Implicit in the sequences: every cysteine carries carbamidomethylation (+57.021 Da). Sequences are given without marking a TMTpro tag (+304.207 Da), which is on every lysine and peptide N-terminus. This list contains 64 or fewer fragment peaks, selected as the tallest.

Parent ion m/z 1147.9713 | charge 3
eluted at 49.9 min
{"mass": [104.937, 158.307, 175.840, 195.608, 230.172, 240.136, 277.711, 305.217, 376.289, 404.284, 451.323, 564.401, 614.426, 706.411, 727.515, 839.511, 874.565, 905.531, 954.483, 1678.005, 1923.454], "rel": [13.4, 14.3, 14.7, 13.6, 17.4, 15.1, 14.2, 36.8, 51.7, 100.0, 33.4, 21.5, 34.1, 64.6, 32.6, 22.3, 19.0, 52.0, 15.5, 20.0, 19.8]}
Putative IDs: {"VPLLFSDEEDSEVPSGVKPEDLK": 0.90}
PTMs: only the fixed ones | Molecular formula: C136[13C]21H252N28[15N]6O50 | Mass error: +5.0 ppm | Backbone bonds with an ion: 8 of 22 | From protein: WASH complex subunit 2 (Washc2, Q6PGL7) | Neutral mass: 3440.892 Da | Residues whose order the peaks leave open: P2-L3, S6-V13, P14-K18, P19-D21
Labelled peaks: y1 = 451.32, y2 = 564.40, y5 = 905.53, y10 = 1678.01, y10(2+) = 839.51, b1 = 404.28, b3 = 614.43, b4 = 727.52, b5 = 874.57, a1 = 376.29, tag ion = 305.22

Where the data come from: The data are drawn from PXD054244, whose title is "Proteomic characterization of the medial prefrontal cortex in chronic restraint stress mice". Sample origin: Mus musculus. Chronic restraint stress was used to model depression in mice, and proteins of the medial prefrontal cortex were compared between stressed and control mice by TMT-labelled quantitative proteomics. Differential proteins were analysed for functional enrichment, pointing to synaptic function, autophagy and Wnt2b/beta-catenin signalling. Sample conditions: material: medial prefrontal cortex. The proteins had been digested by trypsin. Spectrometer: Orbitrap Fusion Lumos.